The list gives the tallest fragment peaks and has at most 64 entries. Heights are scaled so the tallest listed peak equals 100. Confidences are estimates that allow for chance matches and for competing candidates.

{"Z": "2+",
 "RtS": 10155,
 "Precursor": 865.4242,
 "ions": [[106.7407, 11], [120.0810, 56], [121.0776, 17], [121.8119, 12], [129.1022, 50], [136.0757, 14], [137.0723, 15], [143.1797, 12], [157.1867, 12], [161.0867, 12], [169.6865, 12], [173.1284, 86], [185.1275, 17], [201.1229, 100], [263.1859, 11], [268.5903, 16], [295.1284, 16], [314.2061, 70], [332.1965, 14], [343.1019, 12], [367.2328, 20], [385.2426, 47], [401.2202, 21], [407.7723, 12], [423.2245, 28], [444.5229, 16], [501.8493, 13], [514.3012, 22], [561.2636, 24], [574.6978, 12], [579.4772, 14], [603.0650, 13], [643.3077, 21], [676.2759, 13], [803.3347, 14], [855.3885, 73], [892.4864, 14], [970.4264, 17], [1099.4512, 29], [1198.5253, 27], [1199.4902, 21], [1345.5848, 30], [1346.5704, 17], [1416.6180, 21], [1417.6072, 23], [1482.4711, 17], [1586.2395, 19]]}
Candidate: SIIAFVEDPDGYKFE
Conf.: 99%
Modified residues: none
Chemical formula: C81H116N16O26
Monoisotopic mass: 1728.8247 Da
Error: +5.3 ppm
Matched intensity: 63%
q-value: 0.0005
Peak labels:
  201.1229 b2
  173.1284 a2
  855.3885 y7
  314.2061 b3
  120.0810 immonium F
  385.2426 b4
  1345.5848 y11
  1099.4512 y9
  423.2245 y3
  1198.5253 y10
  561.2636 int(PDGYK)
  514.3012 b5-H2O
  643.3077 y5
  1416.6180 y12
  367.2328 b4-H2O
  970.4264 y8
  185.1275 int(IA)
  295.1284 y2
  136.0757 immonium Y
  332.1965 int(IAF)

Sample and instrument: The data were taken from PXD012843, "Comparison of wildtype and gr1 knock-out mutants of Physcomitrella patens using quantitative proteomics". Origin (species): Physcomitrium patens. Conditions of this sample: material: protonema; treatment: low light; mixed genotypes: wild type background (plastid roGFP2 sensor line) and gr1 knockout. Enzyme used for proteolysis: trypsin. Which instrument and fragmentation? Q Exactive and HCD.